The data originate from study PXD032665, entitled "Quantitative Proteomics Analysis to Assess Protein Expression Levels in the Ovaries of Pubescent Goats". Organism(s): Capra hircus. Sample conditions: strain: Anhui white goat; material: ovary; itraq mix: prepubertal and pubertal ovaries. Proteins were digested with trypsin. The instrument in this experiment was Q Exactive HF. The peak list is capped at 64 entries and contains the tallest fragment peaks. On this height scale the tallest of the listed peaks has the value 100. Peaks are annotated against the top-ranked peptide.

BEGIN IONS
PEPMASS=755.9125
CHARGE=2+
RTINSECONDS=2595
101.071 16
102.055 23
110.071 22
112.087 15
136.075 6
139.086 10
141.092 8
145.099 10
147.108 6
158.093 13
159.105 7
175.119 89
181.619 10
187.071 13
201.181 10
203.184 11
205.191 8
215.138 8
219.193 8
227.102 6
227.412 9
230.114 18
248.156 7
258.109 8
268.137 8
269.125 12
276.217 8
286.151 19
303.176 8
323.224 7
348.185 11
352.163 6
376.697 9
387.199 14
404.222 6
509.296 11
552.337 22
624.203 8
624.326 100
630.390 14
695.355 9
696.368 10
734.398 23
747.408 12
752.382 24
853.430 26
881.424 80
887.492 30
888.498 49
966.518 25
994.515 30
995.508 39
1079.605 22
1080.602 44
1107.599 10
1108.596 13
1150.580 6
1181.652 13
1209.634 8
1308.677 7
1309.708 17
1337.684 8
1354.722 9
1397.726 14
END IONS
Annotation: 101.071 (immonium Q), 102.055 (immonium E), 112.087 (immonium R-NH3), 158.093 (y1-NH3+), 175.119 (y1+), 187.071 (int GE), 215.138 (int IT), 230.114 (int TQ), 258.109 (int AGE), 286.151 (y2-NH3+), 303.176 (y2+), 387.199 (y3-NH3+), 404.222 (y3+), 624.326 (b2+), 630.390 (y5+), 695.355 (b3+), 752.382 (b4+), 853.430 (a5+), 881.424 (b5+), 887.492 (y8+), 966.518 (a6+), 994.515 (b6+), 1079.605 (a7+), 1107.599 (b7+), 1108.596 (b7+ isotope)
Interpretation: [iTRAQ8plex]-FD[Carbamidomethyl]AGELITQR
Confidence: about even, 60%